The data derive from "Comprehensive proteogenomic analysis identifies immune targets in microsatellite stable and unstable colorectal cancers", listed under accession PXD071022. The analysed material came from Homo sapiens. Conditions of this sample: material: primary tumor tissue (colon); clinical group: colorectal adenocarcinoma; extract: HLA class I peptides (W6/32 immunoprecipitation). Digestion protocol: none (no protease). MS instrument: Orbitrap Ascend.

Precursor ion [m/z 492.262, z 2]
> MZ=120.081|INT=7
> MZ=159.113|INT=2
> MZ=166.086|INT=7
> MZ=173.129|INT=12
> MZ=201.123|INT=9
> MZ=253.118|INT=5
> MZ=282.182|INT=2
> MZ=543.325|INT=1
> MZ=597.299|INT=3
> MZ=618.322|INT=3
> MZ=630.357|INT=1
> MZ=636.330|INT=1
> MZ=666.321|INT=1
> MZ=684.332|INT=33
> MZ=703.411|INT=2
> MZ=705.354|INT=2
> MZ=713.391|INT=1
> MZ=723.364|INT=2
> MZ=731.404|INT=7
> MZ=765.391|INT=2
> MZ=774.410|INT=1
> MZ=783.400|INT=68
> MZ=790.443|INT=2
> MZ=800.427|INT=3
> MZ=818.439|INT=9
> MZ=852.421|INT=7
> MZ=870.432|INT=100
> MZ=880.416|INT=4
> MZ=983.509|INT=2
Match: ISVSRSTSF (very strong)
Modifications: none
Monoisotopic mass: 982.5084 Da
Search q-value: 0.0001
From protein: Keratin, type I cytoskeletal 18 (KRT18, P05783)
Precursor neutral mass: 982.509 Da
Residues whose order the peaks leave open: none
Fragment assignments: Imm-F at 120.081; y(1) at 166.086; a(2) at 173.129; b(2) at 201.123; y(2) at 253.118; b(3)-H2O at 282.182; b(5) at 543.325; y(5) at 597.299; b(6) at 630.357; y(6)-H2O at 666.321; y(6) at 684.332; a(7) at 703.411; b(7)-H2O at 713.391; b(7) at 731.404; y(7)-H2O at 765.391; y(7) at 783.400; a(8) at 790.443; b(8)-H2O at 800.427; b(8) at 818.439; y(8)-H2O at 852.421; y(8) at 870.432